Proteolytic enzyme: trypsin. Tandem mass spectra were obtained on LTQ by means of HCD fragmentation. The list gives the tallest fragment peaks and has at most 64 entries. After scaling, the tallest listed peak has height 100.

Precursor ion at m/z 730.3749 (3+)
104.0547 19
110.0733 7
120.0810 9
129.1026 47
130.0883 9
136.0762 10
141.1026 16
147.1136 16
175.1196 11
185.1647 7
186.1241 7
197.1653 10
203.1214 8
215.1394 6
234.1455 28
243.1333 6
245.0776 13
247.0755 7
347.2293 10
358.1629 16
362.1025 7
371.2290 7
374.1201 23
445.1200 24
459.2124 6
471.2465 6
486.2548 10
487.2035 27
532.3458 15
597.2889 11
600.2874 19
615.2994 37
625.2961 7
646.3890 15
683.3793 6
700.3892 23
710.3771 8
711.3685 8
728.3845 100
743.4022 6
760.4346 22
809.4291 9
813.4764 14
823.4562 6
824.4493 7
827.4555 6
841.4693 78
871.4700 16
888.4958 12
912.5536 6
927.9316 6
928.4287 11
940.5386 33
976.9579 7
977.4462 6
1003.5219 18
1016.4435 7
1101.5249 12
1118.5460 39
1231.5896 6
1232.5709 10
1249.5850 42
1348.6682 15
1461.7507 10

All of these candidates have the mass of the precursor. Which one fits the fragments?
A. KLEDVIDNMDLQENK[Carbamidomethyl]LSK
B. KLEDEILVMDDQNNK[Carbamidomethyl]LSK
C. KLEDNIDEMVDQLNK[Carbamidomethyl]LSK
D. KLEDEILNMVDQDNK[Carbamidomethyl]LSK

KLEDEILVMDDQNNK[Carbamidomethyl]LSK (B). Tally of matched b and y ions: 8 for A, 19 for B, 9 for C and 13 for D.

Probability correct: 0.90
Peak identities:
* 728.3845 = b6
* 841.4693 = b7
* 129.1026 = y1-H2O
* 1249.5850 = y10
* 1118.5460 = y9
* 615.2994 = b5
* 940.5386 = b8
* 234.1455 = y2
* 487.2035 = int LEDE
* 374.1201 = int EDE
* 700.3892 = a6
* 760.4346 = y6
* 104.0547 = immonium M
* 1003.5219 = y8
* 871.4700 = y7-NH3
* 147.1136 = y1
* 358.1629 = int LED
* 646.3890 = y5
* 1348.6682 = y11
* 532.3458 = y4
* 813.4764 = a7
* 245.0776 = int ED
* 1101.5249 = y9-NH3
* 888.4958 = y7
* 597.2889 = b5-H2O
* 347.2293 = y3
* 486.2548 = b4
* 1461.7507 = y12
* 1232.5709 = y10-NH3
* 130.0883 = y1-NH3
* 710.3771 = b6-H2O
* 824.4493 = b7-NH3
* 371.2290 = b3
* 625.2961 = y10 2+
* 362.1025 = int MDD
* 247.0755 = int MD
* 215.1394 = int LE-CO
* 243.1333 = int LE
* 471.2465 = int DEIL
* 743.4022 = y6-NH3
* 1231.5896 = y10-H2O
* 823.4562 = b7-H2O
* 912.5536 = a8